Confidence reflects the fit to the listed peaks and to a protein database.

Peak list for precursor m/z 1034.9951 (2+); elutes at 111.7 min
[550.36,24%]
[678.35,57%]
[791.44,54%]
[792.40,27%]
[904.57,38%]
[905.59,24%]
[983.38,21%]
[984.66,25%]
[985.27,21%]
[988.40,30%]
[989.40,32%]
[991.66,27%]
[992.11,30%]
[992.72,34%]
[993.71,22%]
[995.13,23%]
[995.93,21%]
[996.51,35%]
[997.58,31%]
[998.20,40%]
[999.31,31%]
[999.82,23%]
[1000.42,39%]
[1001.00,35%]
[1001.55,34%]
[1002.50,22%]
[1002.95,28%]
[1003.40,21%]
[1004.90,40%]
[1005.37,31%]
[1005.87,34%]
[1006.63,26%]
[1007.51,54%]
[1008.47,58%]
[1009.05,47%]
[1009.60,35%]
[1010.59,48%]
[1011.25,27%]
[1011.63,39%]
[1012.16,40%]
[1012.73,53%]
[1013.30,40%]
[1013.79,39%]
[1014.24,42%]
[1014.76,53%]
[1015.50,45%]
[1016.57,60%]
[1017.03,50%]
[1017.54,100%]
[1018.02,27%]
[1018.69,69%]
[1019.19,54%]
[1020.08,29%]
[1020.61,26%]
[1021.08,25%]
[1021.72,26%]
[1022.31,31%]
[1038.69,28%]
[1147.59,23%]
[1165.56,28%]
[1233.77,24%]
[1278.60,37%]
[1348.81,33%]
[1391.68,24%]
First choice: NDASDFADSELLLQDFIR - good, 90%
PTMs: none
Chemical formula: C90H137N23O33
Intensity explained: 21%
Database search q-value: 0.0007
Neutral mass: 2067.976 Da
Fragment annotation: y4 550.36, y5 678.35, y6 791.44, y6 M+1 792.40, y7 904.57, y7 M+1 905.59, y8 1017.54, b11 1165.56, y10 1233.77, b12 1278.60, y11 1348.81, b13 1391.68

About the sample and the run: Metaproteomic study of protist (especially dinoflagellate) metabolism along a meridional transect of the central Pacific Ocean spanning oligotrophic to equatorial upwelling waters. Particulate biomass was collected by large-volume in situ pumps at several stations and depths from 20 to 1,900 m. Cleaved with trypsin. For these measurements the instrument was Orbitrap Fusion. Fragment m/z values are accurate only to about 0.5.